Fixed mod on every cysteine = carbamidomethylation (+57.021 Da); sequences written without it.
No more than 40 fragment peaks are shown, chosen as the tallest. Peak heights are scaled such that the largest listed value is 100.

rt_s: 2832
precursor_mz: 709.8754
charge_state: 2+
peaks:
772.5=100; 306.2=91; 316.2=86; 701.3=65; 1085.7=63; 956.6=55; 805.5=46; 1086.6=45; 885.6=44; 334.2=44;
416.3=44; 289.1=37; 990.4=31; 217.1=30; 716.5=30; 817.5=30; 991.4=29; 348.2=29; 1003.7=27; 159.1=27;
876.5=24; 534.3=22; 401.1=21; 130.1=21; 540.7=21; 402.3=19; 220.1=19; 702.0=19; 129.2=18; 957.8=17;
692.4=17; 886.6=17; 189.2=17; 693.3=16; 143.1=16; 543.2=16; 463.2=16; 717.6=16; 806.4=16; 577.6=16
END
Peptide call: WFEAIAERPATK
P(correct): 0.99
Precursor error: +0.6 ppm
Matched intensity: 54%
Cleavages seen: 5 of 11
Precursor neutral mass: 1417.736 Da
Fragment assignments:
  129.2 y1-H2O
  130.1 y1-NH3
  306.2 a2
  316.2 b2-H2O
  334.2 b2
  416.3 y4
  463.2 b3
  534.3 b4
  772.5 y7
  885.6 y8
  886.6 y8 13C
  956.6 y9
  957.8 y9 13C
  1003.7 b8
  1085.7 y10
  1086.6 y10 13C

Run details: Sample species: Methylorubrum extorquens PA1. Experimental condition: strain: PA1; material: bacterial cells; setting: in planta (Arabidopsis thaliana phyllosphere). Protein cleavage by trypsin. Acquisition: HCD on Orbitrap Fusion. Fragment m/z values are accurate only to about 0.5.